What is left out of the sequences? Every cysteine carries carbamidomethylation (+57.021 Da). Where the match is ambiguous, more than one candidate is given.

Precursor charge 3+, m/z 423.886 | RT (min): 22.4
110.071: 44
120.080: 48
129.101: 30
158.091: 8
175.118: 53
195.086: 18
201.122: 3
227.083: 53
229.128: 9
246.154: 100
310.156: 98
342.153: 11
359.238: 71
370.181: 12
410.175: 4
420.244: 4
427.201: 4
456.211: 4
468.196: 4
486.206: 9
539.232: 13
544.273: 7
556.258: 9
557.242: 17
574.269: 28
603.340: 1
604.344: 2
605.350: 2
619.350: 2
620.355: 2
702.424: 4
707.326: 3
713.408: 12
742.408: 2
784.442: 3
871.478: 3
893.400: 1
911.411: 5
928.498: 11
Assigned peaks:
Imm-H: 110.071
Imm-F: 120.080
y1-NH3: 158.091
y1: 175.118
int. GH: 195.086
y2-NH3: 229.128
y2: 246.154
b3: 342.153
y3: 359.238
b7++: 456.211
b5-H2O: 468.196
b5: 486.206
b6-H2O: 539.232
b6: 557.242
y4: 713.408
y5: 784.442
y6: 871.478
b7-H2O: 893.400
b7: 911.411
y7: 928.498
Putative peptide: FGHGSAK[+226.0776]LAR
ID confidence: highly likely
Alternatives: none
PTMs: biotinylation on K7; Molecular formula: C56H88N18O14S; Calculated mass: 1268.6448 Da; Matched intensity: 62%; Cleavages seen: 7 of 9; Source protein: ATP-binding cassette sub-family F member 2 (ABCF2, Q9UG63); Organism: Homo sapiens; Precursor neutral mass: 1268.636 Da; Residues whose order the peaks leave open: F1-H3

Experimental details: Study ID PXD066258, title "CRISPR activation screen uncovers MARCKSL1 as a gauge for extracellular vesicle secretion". The origin of the sample is Homo sapiens. The digesting enzyme was trypsin. Which fragmentation method? HCD.